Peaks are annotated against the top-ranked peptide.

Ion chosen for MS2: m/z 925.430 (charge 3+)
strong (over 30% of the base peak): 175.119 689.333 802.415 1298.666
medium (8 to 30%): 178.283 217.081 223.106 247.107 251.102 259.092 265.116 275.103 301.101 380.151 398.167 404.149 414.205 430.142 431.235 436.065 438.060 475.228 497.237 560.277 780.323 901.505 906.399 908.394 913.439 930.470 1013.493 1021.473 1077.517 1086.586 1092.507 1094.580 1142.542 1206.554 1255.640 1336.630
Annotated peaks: 689.333 -> y(5)+ | 802.415 -> y(6)+ | 175.119 -> y(1)+ | 908.394 -> b(7)+ | 560.277 -> y(4)+ | 1092.507 -> b(9)+ | 930.470 -> y(7)+ | 1021.473 -> b(8)+ | 1142.542 -> y(9)-CH4SO+ | 431.235 -> y(3)+ | 1206.554 -> y(9)+ | 913.439 -> y(7)-NH3+ | 259.092 -> b(2)+ | 1255.640 -> y(10)-CH4SO+ | 1077.517 -> y(8)+ | 780.323 -> b(6)+ | 414.205 -> y(3)-NH3+
Sequence: EEQHQQQIAFSELEM[+15.9949]QLEEQQR
Match confidence: almost certain
Also possible: none
Modifications: oxidation on M15
Molecular formula: C115H180N34O44S
Theoretical neutral mass: 2773.2613 Da
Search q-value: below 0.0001
Protein: Kinesin-like protein KIF7 (Kif7, B7ZNG0)
Protein positions: 1117-1138
Species: Mus musculus
Residues whose order the peaks leave open: Q3-Q6, F10-L13

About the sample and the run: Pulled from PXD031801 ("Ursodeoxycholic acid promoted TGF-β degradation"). This one is from Mus musculus. The proteins had been digested by trypsin. Recorded with HCD fragmentation (instrument: Orbitrap Fusion Lumos).